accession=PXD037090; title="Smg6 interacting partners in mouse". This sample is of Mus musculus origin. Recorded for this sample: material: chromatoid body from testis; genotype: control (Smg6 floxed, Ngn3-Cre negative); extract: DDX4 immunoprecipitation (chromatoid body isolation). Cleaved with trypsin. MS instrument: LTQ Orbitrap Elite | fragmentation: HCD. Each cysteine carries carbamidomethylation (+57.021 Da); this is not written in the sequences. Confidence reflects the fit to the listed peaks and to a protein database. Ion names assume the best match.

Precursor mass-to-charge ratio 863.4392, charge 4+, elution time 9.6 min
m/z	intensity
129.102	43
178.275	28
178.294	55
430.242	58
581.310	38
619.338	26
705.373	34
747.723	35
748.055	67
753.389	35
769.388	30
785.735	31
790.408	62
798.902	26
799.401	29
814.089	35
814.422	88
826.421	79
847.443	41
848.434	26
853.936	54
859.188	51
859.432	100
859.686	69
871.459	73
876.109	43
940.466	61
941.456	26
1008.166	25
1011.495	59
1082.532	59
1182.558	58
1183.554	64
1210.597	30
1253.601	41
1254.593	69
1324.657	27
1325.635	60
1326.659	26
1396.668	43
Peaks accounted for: 859.432 (precursor-NH3++++ M+1); 814.422 (b23+++ M+1); 826.421 (y8); 871.459 (b17++); 859.686 (precursor-NH3++++ M+2); 748.055 (b21+++ M+1); 790.408 (b22+++); 940.466 (y9); 1011.495 (y10); 1082.532 (y11); 430.242 (y4); 859.188 (precursor-NH3++++); 581.310 (b17+++); 747.723 (b21+++); 814.089 (b23+++); 1210.597 (y12); 769.388 (y7)
Peptide call: RGPARPRPAPAIGEAEDKENQQAANGPNQPSAR, probability 90%
Theoretical neutral mass: 3449.7261 Da
Error: +0.5 ppm
Explained intensity: 52%
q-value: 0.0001
From protein: Y-box-binding protein 3 (Ybx3, Q9JKB3)
Residues: 283-315
Taxon: Mus musculus